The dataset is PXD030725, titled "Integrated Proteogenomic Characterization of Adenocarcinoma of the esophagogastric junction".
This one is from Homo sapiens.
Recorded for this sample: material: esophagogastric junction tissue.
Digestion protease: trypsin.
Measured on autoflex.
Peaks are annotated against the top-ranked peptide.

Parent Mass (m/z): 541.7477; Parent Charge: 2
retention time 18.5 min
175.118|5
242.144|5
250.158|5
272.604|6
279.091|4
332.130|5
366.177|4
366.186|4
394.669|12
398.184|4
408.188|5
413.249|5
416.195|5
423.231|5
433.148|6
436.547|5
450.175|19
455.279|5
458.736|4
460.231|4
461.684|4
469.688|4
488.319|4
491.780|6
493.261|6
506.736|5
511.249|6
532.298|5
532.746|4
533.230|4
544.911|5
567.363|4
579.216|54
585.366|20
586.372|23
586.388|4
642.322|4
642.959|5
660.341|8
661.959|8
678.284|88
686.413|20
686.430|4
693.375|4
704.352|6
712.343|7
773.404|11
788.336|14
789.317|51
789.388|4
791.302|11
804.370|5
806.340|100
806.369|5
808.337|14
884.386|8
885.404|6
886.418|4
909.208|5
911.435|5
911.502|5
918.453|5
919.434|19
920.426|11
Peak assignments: 175.118 [y1+], 394.669 [y6-H2O++], 433.148 [y3-NH3+], 450.175 [y3+], 532.746 [parent-H2O++], 533.230 [parent-NH3++], 579.216 [y4+], 678.284 [y5+], 788.336 [y6-H2O+], 789.317 [y6-NH3+], 806.340 [y6+], 919.434 [y7+]
Call: YLQVEC(cam)DR 0.99
Modifications: carbamidomethylation on C6
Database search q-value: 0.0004
Species: Homo sapiens
Precursor neutral mass: 1081.481 Da